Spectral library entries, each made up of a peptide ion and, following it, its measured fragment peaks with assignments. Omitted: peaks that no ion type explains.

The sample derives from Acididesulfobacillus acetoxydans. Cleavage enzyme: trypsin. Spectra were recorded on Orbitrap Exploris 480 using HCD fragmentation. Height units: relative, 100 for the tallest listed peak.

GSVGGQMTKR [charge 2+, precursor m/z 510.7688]
101.072 7 immonium Q
101.108 3 immonium K
145.061 3 b2
175.119 6 y1
226.121 7 b3-H2O
303.212 2 y2
360.694 3 y6 2+
389.207 13 y7 2+
404.258 4 y3
438.742 14 y8 2+
482.255 5 y9 2+
501.771 6 prec-H2O 2+
535.304 6 y4
663.356 3 y5
720.387 11 y6
777.413 100 y7
876.474 6 y8
Probability correct: 0.99